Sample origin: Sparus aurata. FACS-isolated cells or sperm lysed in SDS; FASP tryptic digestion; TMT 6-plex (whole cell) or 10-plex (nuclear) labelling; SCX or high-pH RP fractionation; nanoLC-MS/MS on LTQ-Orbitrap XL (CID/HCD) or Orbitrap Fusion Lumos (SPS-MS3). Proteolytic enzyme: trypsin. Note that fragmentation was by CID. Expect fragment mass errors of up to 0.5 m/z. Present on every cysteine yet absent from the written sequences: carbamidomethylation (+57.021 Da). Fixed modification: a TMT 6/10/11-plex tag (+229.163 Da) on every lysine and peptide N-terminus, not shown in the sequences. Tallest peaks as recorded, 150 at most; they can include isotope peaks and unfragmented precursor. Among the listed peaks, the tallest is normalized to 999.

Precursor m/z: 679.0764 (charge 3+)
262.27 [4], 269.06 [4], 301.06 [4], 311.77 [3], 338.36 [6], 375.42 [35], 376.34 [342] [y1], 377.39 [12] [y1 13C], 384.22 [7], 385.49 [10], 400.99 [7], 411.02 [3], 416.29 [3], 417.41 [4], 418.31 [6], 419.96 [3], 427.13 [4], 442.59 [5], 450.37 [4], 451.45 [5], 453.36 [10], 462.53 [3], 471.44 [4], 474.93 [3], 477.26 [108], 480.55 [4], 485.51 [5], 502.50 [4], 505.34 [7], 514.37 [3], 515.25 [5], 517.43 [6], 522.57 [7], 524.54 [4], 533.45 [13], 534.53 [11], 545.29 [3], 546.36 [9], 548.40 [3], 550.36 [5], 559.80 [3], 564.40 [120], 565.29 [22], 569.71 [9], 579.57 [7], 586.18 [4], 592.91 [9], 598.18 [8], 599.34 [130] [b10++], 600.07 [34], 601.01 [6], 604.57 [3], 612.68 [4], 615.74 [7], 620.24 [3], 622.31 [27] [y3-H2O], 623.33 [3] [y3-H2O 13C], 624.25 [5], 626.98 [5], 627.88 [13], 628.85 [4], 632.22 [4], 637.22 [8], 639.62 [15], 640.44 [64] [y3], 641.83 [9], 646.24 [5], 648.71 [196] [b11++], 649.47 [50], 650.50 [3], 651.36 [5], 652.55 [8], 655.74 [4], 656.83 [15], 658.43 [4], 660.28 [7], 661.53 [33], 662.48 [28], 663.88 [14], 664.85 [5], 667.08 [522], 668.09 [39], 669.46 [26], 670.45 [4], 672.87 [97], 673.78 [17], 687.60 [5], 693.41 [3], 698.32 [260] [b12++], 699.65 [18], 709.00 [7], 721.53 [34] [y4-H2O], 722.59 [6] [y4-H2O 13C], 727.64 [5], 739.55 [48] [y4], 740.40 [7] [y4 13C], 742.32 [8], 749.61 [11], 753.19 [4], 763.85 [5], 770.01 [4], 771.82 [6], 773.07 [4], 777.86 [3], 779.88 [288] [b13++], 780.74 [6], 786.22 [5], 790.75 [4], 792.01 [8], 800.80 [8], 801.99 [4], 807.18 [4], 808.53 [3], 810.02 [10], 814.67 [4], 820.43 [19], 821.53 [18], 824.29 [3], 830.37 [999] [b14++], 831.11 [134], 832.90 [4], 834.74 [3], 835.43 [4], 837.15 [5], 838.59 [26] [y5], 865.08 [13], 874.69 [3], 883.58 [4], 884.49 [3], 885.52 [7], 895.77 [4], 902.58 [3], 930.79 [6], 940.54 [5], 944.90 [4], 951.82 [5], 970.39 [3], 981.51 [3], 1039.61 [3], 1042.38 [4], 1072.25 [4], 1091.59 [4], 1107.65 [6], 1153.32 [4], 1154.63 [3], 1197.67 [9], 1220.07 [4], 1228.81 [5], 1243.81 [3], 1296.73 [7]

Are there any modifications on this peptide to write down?
No modifications to list.

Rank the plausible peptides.
- VAVAEALSNLVVYTK	99%

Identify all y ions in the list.
y1, y3, y4 and y5.